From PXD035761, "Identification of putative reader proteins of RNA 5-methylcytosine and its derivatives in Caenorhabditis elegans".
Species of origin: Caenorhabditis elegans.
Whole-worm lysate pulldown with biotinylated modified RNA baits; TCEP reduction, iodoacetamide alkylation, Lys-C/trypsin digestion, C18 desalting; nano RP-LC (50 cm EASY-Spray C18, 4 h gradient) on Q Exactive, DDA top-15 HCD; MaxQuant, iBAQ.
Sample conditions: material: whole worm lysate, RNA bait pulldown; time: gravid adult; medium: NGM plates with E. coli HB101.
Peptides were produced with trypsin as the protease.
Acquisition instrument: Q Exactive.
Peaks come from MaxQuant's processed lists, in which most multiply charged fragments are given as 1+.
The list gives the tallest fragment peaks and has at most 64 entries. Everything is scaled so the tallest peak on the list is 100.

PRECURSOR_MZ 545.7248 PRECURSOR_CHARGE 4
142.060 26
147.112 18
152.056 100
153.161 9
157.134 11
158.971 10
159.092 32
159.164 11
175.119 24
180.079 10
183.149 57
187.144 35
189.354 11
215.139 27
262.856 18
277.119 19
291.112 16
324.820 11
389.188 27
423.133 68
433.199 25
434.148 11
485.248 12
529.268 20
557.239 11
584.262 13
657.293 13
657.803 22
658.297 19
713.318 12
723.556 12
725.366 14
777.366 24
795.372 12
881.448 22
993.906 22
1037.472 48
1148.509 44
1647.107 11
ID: FDC[+57.0215]WEEFETAHNESNHK
Est. probability: 90%
Also possible: none
Elemental formula: C94H126N26O33S; Precursor error: -0.0 ppm; Matched intensity: 29%; Bond coverage: 6 of 16; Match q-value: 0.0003; Taxon: Caenorhabditis elegans; Observed mass: 2178.870 Da
Peak annotations:
142.060 26 none
147.112 18 y1
152.056 100 none
153.161 9 none
157.134 11 none
158.971 10 none
159.092 32 W immonium
159.164 11 none
175.119 24 none
180.079 10 none
183.149 57 none
187.144 35 none
189.354 11 none
215.139 27 none
262.856 18 none
277.119 19 none
291.112 16 none
324.820 11 none
389.188 27 none
423.133 68 b3
433.199 25 y7++
434.148 11 none
485.248 12 y4
529.268 20 none
557.239 11 none
584.262 13 none
657.293 13 y11++
657.803 22 none
658.297 19 none
713.318 12 none
723.556 12 none
725.366 14 none
777.366 24 none
795.372 12 none
881.448 22 none
993.906 22 none
1037.472 48 y9
1148.509 44 y10-H2O
1647.107 11 none